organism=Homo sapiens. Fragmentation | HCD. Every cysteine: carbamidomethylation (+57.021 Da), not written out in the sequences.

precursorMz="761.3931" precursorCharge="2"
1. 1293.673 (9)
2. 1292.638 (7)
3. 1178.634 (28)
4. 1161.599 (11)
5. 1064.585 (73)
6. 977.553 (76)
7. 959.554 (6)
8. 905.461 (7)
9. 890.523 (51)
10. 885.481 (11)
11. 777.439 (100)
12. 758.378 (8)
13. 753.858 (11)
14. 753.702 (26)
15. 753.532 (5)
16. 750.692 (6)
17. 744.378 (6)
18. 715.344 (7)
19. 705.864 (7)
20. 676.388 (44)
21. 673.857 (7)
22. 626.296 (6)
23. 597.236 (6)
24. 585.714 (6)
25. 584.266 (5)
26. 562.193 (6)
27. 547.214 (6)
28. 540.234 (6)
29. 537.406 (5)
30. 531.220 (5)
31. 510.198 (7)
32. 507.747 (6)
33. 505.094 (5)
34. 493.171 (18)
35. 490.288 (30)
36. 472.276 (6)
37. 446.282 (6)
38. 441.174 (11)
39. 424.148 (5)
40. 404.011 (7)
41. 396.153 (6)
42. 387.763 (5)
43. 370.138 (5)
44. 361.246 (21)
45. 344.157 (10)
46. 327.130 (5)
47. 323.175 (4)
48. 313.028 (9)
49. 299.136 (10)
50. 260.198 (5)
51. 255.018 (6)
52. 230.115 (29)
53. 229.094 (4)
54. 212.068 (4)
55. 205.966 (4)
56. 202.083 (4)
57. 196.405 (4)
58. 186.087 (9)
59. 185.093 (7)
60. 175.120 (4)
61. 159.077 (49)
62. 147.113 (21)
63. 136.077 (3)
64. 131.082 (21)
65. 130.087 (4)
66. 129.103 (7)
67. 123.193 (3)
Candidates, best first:
1. SAANNSSITSVETLK (confidence 0.99)
Modified residues: none
Monoisotopic mass: 1520.7682 Da
Precursor error: +2.3 ppm
Backbone bonds with an ion: 12 of 14
From protein: Epidermal growth factor receptor substrate 15 (EPS15, P42566)
Residues: 675-689
Species: Homo sapiens
Fragment matches: y1 at 147.11 | y2 at 260.20 | y3 at 361.25 | y4 at 490.29 | y6 at 676.39 | y7 at 777.44 | y8 at 890.52 | y9 at 977.55 | y10 at 1064.59 | y11 at 1178.63 | b2 at 159.08 | b3 at 230.12 | b4 at 344.16 | y1-H2O at 129.10 | y1-NH3 at 130.09 | y4-H2O at 472.28 | y9-H2O at 959.55 | y11-NH3 at 1161.60 | b4-NH3 at 327.13 | b5-NH3 at 441.17 | a2 at 131.08 | internal-AN at 186.09 | internal-NS at 202.08 | internal-NN at 229.09